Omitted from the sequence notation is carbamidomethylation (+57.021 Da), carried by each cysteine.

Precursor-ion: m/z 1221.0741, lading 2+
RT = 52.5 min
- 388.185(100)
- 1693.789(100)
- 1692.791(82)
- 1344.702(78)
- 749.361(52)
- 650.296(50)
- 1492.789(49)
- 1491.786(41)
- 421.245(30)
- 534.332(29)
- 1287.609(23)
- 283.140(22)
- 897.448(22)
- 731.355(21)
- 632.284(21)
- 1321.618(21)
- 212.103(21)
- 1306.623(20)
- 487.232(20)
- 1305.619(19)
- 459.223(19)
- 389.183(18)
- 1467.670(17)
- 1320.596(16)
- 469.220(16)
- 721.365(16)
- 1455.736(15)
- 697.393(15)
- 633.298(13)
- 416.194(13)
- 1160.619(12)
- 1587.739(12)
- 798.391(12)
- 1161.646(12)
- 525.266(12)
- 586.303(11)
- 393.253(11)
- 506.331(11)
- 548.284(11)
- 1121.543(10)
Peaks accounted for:
283.14 internal APN
388.19 y4
416.19 b4
459.22 y5
469.22 b5-H2O
487.23 b5
525.27 internal PDNVV
632.28 b6-H2O
650.30 b6
721.37 a7
731.36 b7-H2O
749.36 b7
1121.54 b11
1320.60 y13
1467.67 y14
1692.79 y17
1693.79 y17 isotope
Putative peptide: SAWAAYVPGAFPDNVVSYSAPNAS, 0.90
Elemental formula: C112H157N27O35 | Monoisotopic mass: 2440.1335 Da | Cleavages seen: 8 of 23 | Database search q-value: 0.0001 | From protein: Periplasmic oligopeptide-binding protein (oppA, A0A0D8FXN5) | Protein's organism: Ferrimicrobium acidiphilum | Order not fixed by the main ion series: S1-A4, P8-A10, P12-S19, P21-S24

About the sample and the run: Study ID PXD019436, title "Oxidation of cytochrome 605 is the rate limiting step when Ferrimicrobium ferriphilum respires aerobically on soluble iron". The biological material was derived from Ferrimicrobium acidiphilum DSM 19497. Experimental condition: strain: DSM 19497; material: cells. Digestion enzyme: trypsin. Mass spectrometer: Orbitrap Fusion. Fragmentation method: HCD.